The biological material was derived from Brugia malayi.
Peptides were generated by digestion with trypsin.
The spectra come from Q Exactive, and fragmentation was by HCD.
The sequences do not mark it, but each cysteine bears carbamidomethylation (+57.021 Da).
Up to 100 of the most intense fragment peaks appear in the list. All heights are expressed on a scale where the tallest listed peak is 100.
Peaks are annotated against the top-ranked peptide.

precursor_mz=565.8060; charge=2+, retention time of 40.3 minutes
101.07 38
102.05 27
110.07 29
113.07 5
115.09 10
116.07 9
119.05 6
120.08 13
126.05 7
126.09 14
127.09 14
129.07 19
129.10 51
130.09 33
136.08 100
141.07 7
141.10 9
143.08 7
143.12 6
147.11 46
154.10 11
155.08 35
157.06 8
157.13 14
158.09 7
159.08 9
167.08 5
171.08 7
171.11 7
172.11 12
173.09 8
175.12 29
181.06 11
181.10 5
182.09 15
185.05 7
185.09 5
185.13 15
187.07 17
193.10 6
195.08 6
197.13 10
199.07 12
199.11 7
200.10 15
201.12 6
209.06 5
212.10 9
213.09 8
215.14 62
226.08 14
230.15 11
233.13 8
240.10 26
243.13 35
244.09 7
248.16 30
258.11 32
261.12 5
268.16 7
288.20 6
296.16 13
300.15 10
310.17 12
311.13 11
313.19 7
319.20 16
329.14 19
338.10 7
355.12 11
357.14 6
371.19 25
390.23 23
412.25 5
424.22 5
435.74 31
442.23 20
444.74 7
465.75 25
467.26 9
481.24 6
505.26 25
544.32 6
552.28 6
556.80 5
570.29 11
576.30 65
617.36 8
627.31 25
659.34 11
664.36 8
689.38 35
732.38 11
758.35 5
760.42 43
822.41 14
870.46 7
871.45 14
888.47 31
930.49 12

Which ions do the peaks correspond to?
147.11,y1 +K
248.16,y2 +T
319.20,y3 +A
390.23,y4 +A
505.26,y5 +D
576.30,y6 +A
689.38,y7 +I
760.42,y8 +A
888.47,y9 +Q
444.74,y9^2
243.13,b2 +LE
371.19,b3 +Q
442.23,b4 +A
129.10,y1-18
130.09,y1-17
230.15,y2-18
870.46,y9-18
871.45,y9-17
435.74,y9-18^2
424.22,b4-18
215.14,a2
556.80,prec-18^2
258.11,internal ADA
300.15,internal IAD
311.13,internal EQA-18
313.19,internal QAI
329.14,internal EQA
101.07,immonium Q
102.05,immonium E

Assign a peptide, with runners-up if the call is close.
LEQAIADAATK
Certainty: 99%
Runners-up: n/a

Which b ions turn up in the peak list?
b2, b3 and b4.

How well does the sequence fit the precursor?
The calculated value is m/z 565.8062, and the resulting error is -0.4 ppm.

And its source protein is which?
Probable prefoldin subunit 6 (bma-pfd-6, A0A0H5SK16), residues 90 to 100.

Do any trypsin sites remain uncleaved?
The peptide contains none.